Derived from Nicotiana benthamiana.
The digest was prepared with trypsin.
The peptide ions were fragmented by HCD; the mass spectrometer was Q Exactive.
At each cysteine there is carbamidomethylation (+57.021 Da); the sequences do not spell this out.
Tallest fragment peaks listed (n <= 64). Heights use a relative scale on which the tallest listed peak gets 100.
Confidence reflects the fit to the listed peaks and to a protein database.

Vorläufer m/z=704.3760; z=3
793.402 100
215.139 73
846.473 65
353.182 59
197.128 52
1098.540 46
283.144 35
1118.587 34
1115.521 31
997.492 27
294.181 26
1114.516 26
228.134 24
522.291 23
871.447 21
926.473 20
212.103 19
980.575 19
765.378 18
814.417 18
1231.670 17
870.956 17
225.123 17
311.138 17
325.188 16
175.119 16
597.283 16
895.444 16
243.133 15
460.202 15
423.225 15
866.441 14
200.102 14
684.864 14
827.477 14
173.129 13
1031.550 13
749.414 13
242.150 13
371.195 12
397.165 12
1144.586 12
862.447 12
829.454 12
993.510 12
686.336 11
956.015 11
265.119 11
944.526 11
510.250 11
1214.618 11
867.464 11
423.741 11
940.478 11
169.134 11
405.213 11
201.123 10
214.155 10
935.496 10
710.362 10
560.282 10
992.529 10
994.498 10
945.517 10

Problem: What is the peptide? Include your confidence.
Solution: EIQIMQHLSGQPNIVEFK
Confidence: 90%
Alternatives: none

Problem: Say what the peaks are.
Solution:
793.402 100 [unassigned]
215.139 73 [a2]
846.473 65 [y7]
353.182 59 [b3-H2O]
197.128 52 [unassigned]
1098.540 46 [unassigned]
283.144 35 [unassigned]
1118.587 34 [y10]
1115.521 31 [unassigned]
997.492 27 [unassigned]
294.181 26 [y2]
1114.516 26 [unassigned]
228.134 24 [int NI]
522.291 23 [y4]
871.447 21 [unassigned]
926.473 20 [y16-NH3^2+]
212.103 19 [int PN]
980.575 19 [unassigned]
765.378 18 [unassigned]
814.417 18 [y14^2+]
1231.670 17 [y11]
870.956 17 [y15^2+]
225.123 17 [b2-H2O]
311.138 17 [unassigned]
325.188 16 [int PNI]
175.119 16 [unassigned]
597.283 16 [unassigned]
895.444 16 [unassigned]
243.133 15 [b2]
460.202 15 [unassigned]
423.225 15 [y3]
866.441 14 [unassigned]
200.102 14 [unassigned]
684.864 14 [y12^2+]
827.477 14 [unassigned]
173.129 13 [int LS-CO]
1031.550 13 [y9]
749.414 13 [y6]
242.150 13 [int IQ]
371.195 12 [b3]
397.165 12 [int MQH]
1144.586 12 [unassigned]
862.447 12 [y15-NH3^2+]
829.454 12 [y7-NH3]
993.510 12 [b8]
686.336 11 [unassigned]
956.015 11 [unassigned]
265.119 11 [unassigned]
944.526 11 [unassigned]
510.250 11 [int IMQH]
1214.618 11 [unassigned]
867.464 11 [unassigned]
423.741 11 [y7^2+]
940.478 11 [unassigned]
169.134 11 [unassigned]
405.213 11 [y3-H2O]
201.123 10 [int LS]
214.155 10 [int IQ-CO]
935.496 10 [unassigned]
710.362 10 [unassigned]
560.282 10 [b10-H2O^2+]
992.529 10 [unassigned]
994.498 10 [unassigned]
945.517 10 [unassigned]

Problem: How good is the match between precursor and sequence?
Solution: +8.5 ppm, based on a calculated m/z of 704.3700.

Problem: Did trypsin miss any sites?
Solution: None.

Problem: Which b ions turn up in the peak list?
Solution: b2, b3 and b8.